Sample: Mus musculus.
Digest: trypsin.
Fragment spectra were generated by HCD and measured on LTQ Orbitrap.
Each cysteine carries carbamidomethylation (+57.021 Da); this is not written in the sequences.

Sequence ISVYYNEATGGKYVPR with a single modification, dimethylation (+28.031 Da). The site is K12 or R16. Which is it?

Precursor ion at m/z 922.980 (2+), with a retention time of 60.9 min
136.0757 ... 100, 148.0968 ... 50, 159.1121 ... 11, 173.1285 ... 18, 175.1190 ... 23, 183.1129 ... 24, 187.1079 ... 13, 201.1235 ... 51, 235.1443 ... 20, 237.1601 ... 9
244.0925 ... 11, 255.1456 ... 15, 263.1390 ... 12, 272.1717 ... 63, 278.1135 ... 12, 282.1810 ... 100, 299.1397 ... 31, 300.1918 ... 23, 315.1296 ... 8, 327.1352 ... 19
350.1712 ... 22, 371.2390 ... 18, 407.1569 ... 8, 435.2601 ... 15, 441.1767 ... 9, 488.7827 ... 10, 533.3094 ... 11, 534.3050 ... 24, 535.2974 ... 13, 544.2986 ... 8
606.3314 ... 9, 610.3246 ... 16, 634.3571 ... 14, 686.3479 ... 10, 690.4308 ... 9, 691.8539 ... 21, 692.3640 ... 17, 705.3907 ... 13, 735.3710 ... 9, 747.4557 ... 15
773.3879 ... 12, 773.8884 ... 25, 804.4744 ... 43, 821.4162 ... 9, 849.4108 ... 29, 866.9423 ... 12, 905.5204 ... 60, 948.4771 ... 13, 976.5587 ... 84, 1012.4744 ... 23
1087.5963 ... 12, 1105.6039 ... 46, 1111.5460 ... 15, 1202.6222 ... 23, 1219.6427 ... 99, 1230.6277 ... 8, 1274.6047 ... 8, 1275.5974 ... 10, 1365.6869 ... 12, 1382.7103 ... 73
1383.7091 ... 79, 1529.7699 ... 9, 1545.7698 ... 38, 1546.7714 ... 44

Agreement with y1 at 175.1190, y2 at 272.1717 and y4 at 534.3050 is found for K12 but not for R16. The site turns out to be K12: ISVYYNEATGGK[+28.0313]YVPR.

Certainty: probable
Peak labels: immonium Y at 136.0757 | b3-H2O at 282.1810 | y11 at 1219.6427 | y9 at 976.5587 | y12 M+1 at 1383.7091 | y12 at 1382.7103 | y2 at 272.1717 | y8 at 905.5204 | b2 at 201.1235 | y10 at 1105.6039 | y13 M+1 at 1546.7714 | y7 at 804.4744 | y13 at 1545.7698 | int. YY-CO at 299.1397 | b2-H2O at 183.1129 | y4 at 534.3050 | b3 at 300.1918 | y1 at 175.1190 | y11-NH3 at 1202.6222 | int. SVY at 350.1712 | y12++ at 691.8539 | int. VY-CO at 235.1443 | int. YY at 327.1352 | a2 at 173.1285 | y3 at 371.2390 | y11++ at 610.3246 | y2-NH3 at 255.1456 | y6 at 747.4557 | int. SV at 187.1079 | int. YN at 278.1135 | y10-H2O at 1087.5963 | int. VY at 263.1390 | y13++ at 773.3879 | y12-NH3 at 1365.6869 | int. SV-CO at 159.1121 | int. NE at 244.0925 | y9++ at 488.7827 | y5 at 690.4308 | int. YYN at 441.1767 | int. YNE at 407.1569 | y10-H2O++ at 544.2986 | int. NEA at 315.1296